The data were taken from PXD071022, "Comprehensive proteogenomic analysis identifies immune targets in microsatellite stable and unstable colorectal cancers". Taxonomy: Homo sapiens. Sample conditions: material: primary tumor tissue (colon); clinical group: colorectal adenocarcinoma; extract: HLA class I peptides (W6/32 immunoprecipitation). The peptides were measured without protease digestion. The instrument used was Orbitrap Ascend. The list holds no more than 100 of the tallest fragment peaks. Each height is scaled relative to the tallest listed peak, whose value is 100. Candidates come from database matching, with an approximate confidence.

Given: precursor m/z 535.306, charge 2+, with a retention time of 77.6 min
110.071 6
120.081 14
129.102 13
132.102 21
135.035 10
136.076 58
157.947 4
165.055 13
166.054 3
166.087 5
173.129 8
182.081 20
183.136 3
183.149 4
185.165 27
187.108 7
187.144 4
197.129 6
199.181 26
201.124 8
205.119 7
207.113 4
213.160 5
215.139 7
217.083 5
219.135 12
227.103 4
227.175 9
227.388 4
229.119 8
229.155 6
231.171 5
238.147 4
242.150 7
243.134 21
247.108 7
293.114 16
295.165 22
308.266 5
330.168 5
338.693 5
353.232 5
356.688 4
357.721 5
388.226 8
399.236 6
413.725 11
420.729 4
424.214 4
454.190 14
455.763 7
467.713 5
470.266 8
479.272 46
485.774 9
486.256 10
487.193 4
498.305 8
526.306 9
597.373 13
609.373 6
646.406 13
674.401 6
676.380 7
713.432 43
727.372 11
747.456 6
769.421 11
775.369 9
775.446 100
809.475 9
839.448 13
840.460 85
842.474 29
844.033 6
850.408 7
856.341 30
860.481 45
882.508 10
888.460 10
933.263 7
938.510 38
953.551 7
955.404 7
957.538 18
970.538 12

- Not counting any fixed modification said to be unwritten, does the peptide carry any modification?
  None.

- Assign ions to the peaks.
  - y1, 132.102
- immonium Y, 136.076
- b2, 197.129
- y2, 295.165
- b3, 353.232
- b7(2+), 388.226
- y8(2+), 485.774
- precursor-18(2+), 526.306
- b6, 646.406
- internal PRPPVE, 676.380
- a7, 747.456
- b7, 775.446
- b8, 938.510
- y8, 970.538

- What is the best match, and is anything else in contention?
    VPRPPVEYL (firm)